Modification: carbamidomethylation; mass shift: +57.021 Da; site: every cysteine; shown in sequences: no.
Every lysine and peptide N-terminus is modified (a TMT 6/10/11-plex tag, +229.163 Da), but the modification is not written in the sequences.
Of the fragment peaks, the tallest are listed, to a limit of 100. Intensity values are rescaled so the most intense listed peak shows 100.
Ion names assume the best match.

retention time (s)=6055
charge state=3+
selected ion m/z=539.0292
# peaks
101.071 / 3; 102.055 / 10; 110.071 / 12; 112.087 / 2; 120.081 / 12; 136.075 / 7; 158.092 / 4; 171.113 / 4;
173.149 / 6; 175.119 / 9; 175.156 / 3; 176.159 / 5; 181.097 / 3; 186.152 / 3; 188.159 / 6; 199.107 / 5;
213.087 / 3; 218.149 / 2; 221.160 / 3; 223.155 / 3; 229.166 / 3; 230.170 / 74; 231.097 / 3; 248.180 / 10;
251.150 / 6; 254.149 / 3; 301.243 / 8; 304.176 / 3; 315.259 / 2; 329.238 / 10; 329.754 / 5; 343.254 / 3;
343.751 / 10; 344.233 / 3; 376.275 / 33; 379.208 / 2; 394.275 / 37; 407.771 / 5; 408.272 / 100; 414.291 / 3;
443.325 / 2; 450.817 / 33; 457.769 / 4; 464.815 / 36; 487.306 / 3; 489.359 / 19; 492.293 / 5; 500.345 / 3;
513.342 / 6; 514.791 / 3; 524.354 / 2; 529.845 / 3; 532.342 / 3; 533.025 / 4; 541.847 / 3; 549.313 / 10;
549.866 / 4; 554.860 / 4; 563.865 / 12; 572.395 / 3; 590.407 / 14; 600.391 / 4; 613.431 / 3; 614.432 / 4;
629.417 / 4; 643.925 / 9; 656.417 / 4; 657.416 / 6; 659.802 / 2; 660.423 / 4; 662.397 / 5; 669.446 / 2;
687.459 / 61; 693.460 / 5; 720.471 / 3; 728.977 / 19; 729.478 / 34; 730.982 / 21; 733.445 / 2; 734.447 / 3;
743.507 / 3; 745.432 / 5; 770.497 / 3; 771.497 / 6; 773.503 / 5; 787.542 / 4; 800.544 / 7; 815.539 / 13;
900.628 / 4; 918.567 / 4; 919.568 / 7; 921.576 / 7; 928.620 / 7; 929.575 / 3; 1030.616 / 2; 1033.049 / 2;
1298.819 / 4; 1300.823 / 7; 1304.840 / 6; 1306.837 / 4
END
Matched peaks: imm. E = 102.055, int. PT-28 = 171.113, int. PT-18 = 181.097, int. PT = 199.107, intact tag = 230.170, a1 = 301.243, b1 = 329.238, b2^2+ = 343.751, y4^2+ = 344.233, y1 = 376.275, b3^2+ = 408.272, b4^2+ = 464.815, int. KE = 487.306, y2 = 489.359, b5^2+ = 513.342, parent-18^3+ = 533.025, b6-18^2+ = 554.860, b6^2+ = 563.865, y3-18 = 572.395, y3 = 590.407, int. KEL = 600.391, y7^2+ = 643.925, y4-18 = 669.446, y4 = 687.459, a3 = 787.542, y5 = 800.544, b3 = 815.539, a4 = 900.628, b4 = 928.620
Candidate: VKELPTLK
Conf.: near certain, 99%
Not ruled out: none
Molecular formula: C67[13C]12H138N13[15N]3O18; Explained intensity: 52%; Observed mass: 1614.066 Da

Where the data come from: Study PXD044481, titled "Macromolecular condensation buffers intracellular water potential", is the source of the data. The sample was sourced from Mus musculus. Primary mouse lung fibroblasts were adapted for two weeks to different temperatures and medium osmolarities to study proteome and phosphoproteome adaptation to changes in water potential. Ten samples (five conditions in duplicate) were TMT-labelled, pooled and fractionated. Experimental condition: material: primary lung fibroblasts; tmt channels: control, hypoosmotic, hyperosmotic, low temperature, high temperature (duplicates) mixed in one run. The digest was prepared with trypsin. Data were collected with HCD fragmentation on Q Exactive.